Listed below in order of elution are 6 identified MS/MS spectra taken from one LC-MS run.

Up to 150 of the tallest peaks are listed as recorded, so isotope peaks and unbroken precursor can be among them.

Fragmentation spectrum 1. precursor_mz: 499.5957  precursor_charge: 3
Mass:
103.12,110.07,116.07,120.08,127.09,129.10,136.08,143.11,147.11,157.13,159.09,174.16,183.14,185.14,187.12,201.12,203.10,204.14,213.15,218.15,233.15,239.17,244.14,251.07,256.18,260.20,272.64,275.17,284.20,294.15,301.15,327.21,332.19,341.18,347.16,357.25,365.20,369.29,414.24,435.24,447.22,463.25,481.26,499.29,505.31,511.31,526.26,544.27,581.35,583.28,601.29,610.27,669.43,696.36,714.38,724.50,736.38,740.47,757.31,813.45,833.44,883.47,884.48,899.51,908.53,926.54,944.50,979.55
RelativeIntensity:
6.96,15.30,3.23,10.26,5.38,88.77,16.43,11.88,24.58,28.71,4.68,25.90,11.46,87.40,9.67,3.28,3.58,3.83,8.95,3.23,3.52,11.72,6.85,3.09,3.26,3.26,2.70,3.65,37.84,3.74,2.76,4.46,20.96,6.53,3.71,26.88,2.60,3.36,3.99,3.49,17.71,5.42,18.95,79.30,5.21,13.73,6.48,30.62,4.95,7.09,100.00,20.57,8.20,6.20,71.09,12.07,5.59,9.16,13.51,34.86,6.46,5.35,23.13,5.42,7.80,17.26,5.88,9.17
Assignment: GVHAMGGM(ox)AAQIPIK, 0.90; else GVHAM(ox)GGMAAQIPIK, 0.10
Peak assignments (first sequence): 110.07 = imm H, 129.10 = a2, 147.11 = y1, 260.20 = y2, 294.15 = b3, 357.25 = y3, 365.20 = b4, 610.27 = b7, 669.43 = y6, 740.47 = y7, 757.31 = b8

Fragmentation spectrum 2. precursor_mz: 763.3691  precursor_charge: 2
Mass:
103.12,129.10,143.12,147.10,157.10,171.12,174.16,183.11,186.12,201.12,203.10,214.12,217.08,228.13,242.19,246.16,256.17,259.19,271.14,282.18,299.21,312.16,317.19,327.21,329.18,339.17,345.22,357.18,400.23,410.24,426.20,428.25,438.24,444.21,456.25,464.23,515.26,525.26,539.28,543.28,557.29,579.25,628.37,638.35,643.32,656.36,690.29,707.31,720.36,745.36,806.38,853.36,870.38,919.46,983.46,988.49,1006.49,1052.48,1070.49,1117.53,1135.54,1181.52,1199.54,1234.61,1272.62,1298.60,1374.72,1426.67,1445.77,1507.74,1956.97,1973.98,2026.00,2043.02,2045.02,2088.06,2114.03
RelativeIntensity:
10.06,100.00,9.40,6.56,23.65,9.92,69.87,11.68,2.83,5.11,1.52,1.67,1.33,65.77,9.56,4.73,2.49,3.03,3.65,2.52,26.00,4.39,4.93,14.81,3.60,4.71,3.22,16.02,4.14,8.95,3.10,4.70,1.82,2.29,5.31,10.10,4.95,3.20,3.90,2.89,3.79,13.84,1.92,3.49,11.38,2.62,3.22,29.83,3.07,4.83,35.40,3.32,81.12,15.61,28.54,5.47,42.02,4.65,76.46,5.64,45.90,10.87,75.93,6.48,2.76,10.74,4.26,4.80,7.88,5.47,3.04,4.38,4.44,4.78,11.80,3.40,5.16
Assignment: VGAVESLYQDM(ox)AAR, 0.99
Peak assignments: 129.10 = a2, 157.10 = b2, 183.11 = SL-H2O internal, 201.12 = SL internal, 217.08 = ES internal, 228.13 = b3, 246.16 = y2, 299.21 = a4, 327.21 = b4, 357.18 = GAVE internal, 400.23 = y4-CH4SO, 428.25 = a5, 438.24 = b5-H2O, 456.25 = b5, 464.23 = y4, 515.26 = y5-CH4SO, 525.26 = b6-H2O, 543.28 = b6, 579.25 = y5, 628.37 = a7, 638.35 = b7-H2O, 643.32 = y6-CH4SO, 656.36 = b7, 690.29 = y6-NH3, 707.31 = y6, 806.38 = y7-CH4SO, 853.36 = y7-NH3, 870.38 = y7, 919.46 = y8-CH4SO, 983.46 = y8, 1006.49 = y9-CH4SO, 1052.48 = y9-H2O, 1070.49 = y9, 1135.54 = y10-CH4SO, 1181.52 = y10-H2O, 1199.54 = y10, 1234.61 = y11-CH4SO, 1298.60 = y11, 1426.67 = y13

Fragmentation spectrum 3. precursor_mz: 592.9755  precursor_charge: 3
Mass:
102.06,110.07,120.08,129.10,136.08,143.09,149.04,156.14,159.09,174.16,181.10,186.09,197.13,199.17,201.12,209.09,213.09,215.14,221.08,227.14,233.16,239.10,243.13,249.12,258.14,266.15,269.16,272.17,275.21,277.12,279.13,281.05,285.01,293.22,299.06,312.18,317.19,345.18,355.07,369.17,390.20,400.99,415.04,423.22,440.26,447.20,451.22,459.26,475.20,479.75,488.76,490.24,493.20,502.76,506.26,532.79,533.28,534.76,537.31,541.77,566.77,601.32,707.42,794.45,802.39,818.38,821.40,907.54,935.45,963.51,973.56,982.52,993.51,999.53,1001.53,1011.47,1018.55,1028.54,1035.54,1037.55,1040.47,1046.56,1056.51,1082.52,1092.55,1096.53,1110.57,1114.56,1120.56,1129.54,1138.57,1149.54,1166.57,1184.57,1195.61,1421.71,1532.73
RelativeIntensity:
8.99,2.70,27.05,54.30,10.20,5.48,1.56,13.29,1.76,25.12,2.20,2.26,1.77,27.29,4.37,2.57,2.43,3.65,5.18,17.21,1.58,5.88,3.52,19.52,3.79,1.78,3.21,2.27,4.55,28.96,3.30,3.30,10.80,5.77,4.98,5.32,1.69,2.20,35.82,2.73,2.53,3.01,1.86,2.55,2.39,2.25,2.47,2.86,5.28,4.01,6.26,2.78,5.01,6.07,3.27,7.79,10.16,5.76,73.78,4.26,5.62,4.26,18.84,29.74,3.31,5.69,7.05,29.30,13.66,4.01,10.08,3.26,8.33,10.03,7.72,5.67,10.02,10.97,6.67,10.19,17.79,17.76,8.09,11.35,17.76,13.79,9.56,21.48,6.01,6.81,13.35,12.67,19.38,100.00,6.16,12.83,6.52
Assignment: LIEPELFNGYNPDKK, 0.90
Peak assignments: 102.06 = imm E, 120.08 = imm F, 129.10 = y1-H2O, 136.08 = imm Y, 275.21 = y2, 541.77 = y9^2, 601.32 = y5, 821.40 = y7, 935.45 = y8, 1082.52 = y9, 1195.61 = y10, 1421.71 = y12, 1532.73 = y13-H2O

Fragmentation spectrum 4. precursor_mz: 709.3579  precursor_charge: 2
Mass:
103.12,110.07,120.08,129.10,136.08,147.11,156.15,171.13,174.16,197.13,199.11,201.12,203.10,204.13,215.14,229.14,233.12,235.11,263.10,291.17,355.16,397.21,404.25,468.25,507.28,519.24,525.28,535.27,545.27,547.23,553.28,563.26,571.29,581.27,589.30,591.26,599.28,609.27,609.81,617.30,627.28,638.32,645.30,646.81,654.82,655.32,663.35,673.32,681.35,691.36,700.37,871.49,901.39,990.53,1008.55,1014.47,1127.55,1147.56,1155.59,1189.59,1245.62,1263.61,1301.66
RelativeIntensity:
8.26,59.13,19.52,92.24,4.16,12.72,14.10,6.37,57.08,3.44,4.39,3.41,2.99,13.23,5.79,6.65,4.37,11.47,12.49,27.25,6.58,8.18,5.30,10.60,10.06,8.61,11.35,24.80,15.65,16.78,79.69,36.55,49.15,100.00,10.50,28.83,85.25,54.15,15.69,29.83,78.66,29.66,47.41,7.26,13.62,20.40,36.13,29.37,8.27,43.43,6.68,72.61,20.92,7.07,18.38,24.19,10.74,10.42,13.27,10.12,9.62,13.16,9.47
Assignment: DFFHPEQLISGK, 0.99
Peak assignments: 110.07 = imm H, 120.08 = imm F, 129.10 = y1-H2O, 147.11 = y1, 204.13 = y2, 235.11 = a2, 263.10 = b2, 291.17 = y3, 404.25 = y4, 468.25 = PEQL internal, 519.24 = a4, 547.23 = b4, 599.28 = b10-NH3^2, 700.37 = prec-H2O^2, 871.49 = y8, 901.39 = b7, 990.53 = y9-H2O, 1008.55 = y9, 1014.47 = b8, 1127.55 = b9, 1155.59 = y10

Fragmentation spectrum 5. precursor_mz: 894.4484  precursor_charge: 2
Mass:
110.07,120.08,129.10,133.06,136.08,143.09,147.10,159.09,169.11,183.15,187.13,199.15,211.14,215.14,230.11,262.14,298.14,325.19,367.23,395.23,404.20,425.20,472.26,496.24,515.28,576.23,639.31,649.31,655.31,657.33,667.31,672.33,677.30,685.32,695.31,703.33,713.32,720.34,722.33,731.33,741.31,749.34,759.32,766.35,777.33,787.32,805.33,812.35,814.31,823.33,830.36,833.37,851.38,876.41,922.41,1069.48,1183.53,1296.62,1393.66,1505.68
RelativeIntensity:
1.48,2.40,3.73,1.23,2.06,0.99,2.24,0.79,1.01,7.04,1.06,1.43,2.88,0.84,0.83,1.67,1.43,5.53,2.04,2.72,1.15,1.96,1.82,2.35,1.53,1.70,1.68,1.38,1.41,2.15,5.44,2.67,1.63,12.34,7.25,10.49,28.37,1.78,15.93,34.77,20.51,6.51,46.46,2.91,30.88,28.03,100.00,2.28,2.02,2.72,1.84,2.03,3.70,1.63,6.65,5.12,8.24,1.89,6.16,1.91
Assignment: (pyro)-QGLLPLNFAEPEAYDK, 0.90
Peak assignments: 120.08 = imm F, 129.10 = y1-H2O, 136.08 = imm Y, 262.14 = y2, 367.23 = a4, 395.23 = b4, 425.20 = y3, 496.24 = y4, 722.33 = y6, 833.37 = y7-H2O, 851.38 = y7, 922.41 = y8, 1069.48 = y9, 1183.53 = y10, 1296.62 = y11, 1393.66 = y12

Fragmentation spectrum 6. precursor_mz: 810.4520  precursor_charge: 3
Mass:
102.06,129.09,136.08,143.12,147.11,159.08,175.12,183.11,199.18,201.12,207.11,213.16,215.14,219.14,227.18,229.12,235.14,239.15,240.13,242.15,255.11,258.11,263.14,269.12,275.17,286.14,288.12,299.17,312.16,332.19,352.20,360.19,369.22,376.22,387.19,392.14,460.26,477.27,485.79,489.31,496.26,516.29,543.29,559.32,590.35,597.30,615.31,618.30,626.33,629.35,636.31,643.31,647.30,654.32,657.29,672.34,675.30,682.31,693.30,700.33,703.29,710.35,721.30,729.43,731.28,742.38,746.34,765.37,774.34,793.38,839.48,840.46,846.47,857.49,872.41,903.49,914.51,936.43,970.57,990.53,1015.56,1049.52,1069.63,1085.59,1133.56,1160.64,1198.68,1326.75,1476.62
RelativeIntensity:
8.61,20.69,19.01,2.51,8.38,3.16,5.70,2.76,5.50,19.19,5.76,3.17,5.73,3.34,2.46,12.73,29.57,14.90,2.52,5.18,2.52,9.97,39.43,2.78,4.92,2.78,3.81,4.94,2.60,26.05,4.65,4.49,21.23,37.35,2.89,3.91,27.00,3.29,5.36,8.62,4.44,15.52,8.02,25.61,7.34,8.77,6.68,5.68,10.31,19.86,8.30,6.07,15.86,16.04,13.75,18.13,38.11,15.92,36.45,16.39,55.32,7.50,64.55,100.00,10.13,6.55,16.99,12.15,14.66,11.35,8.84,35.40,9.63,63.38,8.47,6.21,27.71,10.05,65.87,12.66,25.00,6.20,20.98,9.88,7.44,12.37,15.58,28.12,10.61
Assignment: YVLITGAGAGSIGAEVLQGLVQGGAK, 0.99
Peak assignments: 102.06 = imm E, 136.08 = imm Y, 147.11 = y1, 159.08 = TG internal, 199.18 = LI-CO internal, 213.16 = VL internal, 215.14 = IT internal, 227.18 = LI internal, 229.12 = EV internal, 242.15 = LQ internal, 258.11 = GAE internal, 263.14 = b2, 275.17 = y3, 299.17 = LQG internal, 332.19 = y4, 376.22 = b3, 460.26 = y5, 477.27 = y10-NH3^2, 485.79 = y10^2, 489.31 = b4, 559.32 = y6, 590.35 = b5, 729.43 = y8, 840.46 = y9-NH3, 846.47 = b9, 857.49 = y9, 903.49 = b10, 970.57 = y10, 990.53 = b11, 1069.63 = y11, 1085.59 = b12-H2O, 1160.64 = b13, 1198.68 = y12, 1326.75 = y14

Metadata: Proteins were cut into peptides with trypsin.